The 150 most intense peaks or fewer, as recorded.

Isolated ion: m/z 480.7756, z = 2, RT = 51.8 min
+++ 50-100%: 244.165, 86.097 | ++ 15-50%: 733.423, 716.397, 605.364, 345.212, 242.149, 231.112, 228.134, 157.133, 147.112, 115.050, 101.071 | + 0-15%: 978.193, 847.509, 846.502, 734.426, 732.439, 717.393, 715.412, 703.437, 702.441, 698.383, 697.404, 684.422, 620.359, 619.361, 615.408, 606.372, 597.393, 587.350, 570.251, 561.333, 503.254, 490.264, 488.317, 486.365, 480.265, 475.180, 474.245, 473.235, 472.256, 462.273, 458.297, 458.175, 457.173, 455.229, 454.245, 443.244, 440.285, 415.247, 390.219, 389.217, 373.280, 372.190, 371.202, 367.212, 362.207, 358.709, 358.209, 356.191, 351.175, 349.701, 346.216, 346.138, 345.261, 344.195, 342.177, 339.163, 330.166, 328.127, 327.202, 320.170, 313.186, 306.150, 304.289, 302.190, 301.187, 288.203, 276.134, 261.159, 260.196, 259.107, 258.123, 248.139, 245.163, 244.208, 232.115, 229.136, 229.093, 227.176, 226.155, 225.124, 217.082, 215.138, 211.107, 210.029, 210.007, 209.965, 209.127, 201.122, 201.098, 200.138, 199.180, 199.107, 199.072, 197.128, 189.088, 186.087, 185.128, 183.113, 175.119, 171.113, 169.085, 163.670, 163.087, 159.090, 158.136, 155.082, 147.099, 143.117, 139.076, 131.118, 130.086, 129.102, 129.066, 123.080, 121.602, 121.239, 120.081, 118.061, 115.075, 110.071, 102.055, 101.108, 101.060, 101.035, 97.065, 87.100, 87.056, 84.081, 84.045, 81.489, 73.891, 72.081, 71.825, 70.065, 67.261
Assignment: (-17.03)-QFSELLIK [0.99]
PTMs: cyclisation to pyroglutamate on the N-terminus
Molecular formula: C46H73N9O13
Error: +4.0 ppm
Intensity explained: 32%
Protein match: Uncharacterized protein (TGGT1_279380, A0A125YTY1)
Order taken from the database: Q1-F2
Assignments: 84.045 -> a(1) | 84.081 -> imm K-NH3 | 86.097 -> imm L/I | 87.100 -> imm L/I+i | 101.071 -> imm Q | 101.108 -> imm K | 102.055 -> imm E | 120.081 -> imm F | 129.102 -> y(1)-H2O | 130.086 -> y(1)-NH3 | 147.112 -> y(1) | 231.112 -> a(2) | 232.115 -> a(2)+i | 259.107 -> b(2) | 260.196 -> y(2) | 328.127 -> b(3)-H2O | 330.166 -> int(SEL) | 346.138 -> b(3) | 373.280 -> y(3) | 457.173 -> b(4)-H2O | 458.175 -> b(4)-H2O+i | 472.256 -> parent-NH3^2 | 475.180 -> b(4) | 486.365 -> y(4) | 570.251 -> b(5)-H2O | 597.393 -> y(5)-H2O | 615.408 -> y(5) | 684.422 -> y(6)-H2O | 702.441 -> y(6)

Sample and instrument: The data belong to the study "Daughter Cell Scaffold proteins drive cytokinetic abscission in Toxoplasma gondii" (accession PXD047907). The sample derives from Toxoplasma gondii GT1. Digested with trypsin. Analysis was carried out on Q Exactive.